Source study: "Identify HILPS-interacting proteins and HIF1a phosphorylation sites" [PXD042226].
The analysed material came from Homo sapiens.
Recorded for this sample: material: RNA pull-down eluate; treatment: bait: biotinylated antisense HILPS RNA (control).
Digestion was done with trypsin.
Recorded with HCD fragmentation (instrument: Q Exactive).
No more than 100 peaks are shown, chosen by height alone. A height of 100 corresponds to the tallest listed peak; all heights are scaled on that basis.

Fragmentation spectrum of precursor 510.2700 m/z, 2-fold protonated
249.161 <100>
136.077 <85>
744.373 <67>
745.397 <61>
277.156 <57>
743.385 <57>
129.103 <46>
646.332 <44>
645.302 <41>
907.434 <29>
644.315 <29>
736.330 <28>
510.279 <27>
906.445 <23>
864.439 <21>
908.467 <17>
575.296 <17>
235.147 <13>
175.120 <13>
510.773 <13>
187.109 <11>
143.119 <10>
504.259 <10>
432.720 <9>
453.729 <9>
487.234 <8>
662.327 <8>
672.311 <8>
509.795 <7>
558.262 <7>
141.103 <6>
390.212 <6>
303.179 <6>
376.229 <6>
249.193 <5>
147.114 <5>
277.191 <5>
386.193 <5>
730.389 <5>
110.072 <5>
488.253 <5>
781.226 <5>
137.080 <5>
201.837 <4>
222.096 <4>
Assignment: IYVS(-18.01)ANSGAR, 0.90
Modifications: dehydration on S4 | Formula: C44H70N14O14 | Monoisotopic mass: 1018.5196 Da | Error: +5.7 ppm | Cleavages seen: 8 of 9 | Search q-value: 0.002 | Protein match: Acetyl-CoA carboxylase 1 (ACACA, Q13085) | Taxon: Homo sapiens | Order not shown by the fragments: G8-A9
Explained peaks: 136.08 -> Y immonium, 137.08 -> Y immonium 13C, 175.12 -> y1, 249.16 -> a2, 277.16 -> b2, 303.18 -> y3, 376.23 -> b3, 390.21 -> y4, 453.73 -> y9^2, 487.23 -> y5-NH3, 504.26 -> y5, 558.26 -> y6-NH3, 575.30 -> y6, 644.32 -> y7, 743.39 -> y8, 906.45 -> y9